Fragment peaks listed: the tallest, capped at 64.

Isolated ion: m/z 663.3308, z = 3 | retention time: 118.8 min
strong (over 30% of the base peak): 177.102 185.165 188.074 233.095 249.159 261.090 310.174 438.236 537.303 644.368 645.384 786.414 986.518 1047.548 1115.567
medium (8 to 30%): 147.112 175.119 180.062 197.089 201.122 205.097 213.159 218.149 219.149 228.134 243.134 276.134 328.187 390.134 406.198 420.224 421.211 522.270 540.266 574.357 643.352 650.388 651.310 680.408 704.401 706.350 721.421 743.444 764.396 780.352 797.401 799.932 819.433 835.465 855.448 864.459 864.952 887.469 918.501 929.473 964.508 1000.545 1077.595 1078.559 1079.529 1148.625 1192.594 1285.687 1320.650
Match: MEELEAHAIENAIVQYK [99%]
Molecular formula: C87H138N22O29S; Monoisotopic mass: 1986.9721 Da; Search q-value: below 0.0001; Stretches of unproven order: M1-E2, L4-A6
Peak labels: y1 at 147.11 | a2 at 233.10 | b2 at 261.09 | y2 at 310.17 | b3 at 390.13 | y3-H2O at 420.22 | y3-NH3 at 421.21 | y3 at 438.24 | y4 at 537.30 | y11^2 at 643.35 | y5 at 650.39 | y6-NH3 at 704.40 | y6 at 721.42 | y14^2 at 799.93 | y7 at 835.47 | y15-H2O^2 at 855.45 | y15^2 at 864.46 | y8 at 964.51 | y9 at 1077.60 | y10 at 1148.63 | y11 at 1285.69

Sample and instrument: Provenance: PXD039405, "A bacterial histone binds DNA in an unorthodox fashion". The study tests whether the histone-fold protein Bd0055 is an abundant chromatin component in the predatory bacterium Bdellovibrio bacteriovorus. Label-free proteomics was done on whole cell extracts of attack-phase cells and on sucrose-gradient fractions (soluble top fraction versus nucleoid fraction) to measure protein abundance and nucleoid enrichment. This deposit holds whole cell extract runs and top-fraction runs, each in duplicate. Sample conditions: organism: Bdellovibrio bacteriovorus; material: cells; extract: whole cell extract; method: Q Exactive, HCD, 120 min gradient. enzyme=trypsin. Fragmentation by HCD.